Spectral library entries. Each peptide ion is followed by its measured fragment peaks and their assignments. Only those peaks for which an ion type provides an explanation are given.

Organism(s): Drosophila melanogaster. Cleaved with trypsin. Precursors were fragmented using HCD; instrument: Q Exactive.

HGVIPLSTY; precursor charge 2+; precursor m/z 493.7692
"110.0715","270" immonium H / "136.0757","330" immonium Y / "161.0919","78" internal ST-CO / "171.0763","50" internal ST-H2O / "173.1283","59" internal LS-CO /
"182.0812","475" y1+ / "183.1127","27" internal LS-H2O / "183.1491","75" internal IP-CO / "189.0868","116" internal ST / "195.0876","218" b2+ /
"201.1235","98" internal LS / "211.1438","58" internal IP / "252.6499","122" b5++ / "265.1179","63" y2-H2O+ / "266.1617","34" a3+ /
"276.1451","118" b3-H2O+ / "280.1653","130" internal PLS-H2O / "283.1282","222" y2+ / "294.1556","448" b3+ / "298.1758","25" internal PLS /
"343.7034","22" b7-H2O++ / "352.1494","32" y3-H2O+ / "379.2445","130" a4+ / "407.2397","999" b4+ / "504.2934","92" b5+ /
"589.3827","57" a6+ / "617.3766","129" b6+ / "686.3982","123" b7-H2O+ / "704.4071","29" b7+
Estimated probability: 99%

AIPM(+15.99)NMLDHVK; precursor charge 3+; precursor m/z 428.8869
"104.0531","53" immonium M / "110.0716","397" immonium H / "129.1024","328" y1-H2O+ / "130.0863","216" y1-NH3+ / "147.1127","356" y1+ /
"157.1335","999" a2+ / "185.1285","185" b2+ / "246.1810","205" y2+ / "352.1599","47" internal DHV / "359.1377","139" internal PM(+15.99)N /
"366.1762","37" internal LDH / "367.5108","47" y9+++ / "383.2399","145" y3+ / "490.1796","71" internal PM(+15.99)NM / "498.2669","132" y4+ /
"518.7667","70" y9-CH4SO++ / "550.7644","77" y9++ / "611.3504","62" y5+ / "718.2902","115" internal PM(+15.99)NMLD / "742.3923","64" y6+ /
"939.4744","76" y8-CH4SO+ / "1003.4760","39" y8+
Estimated probability: 95%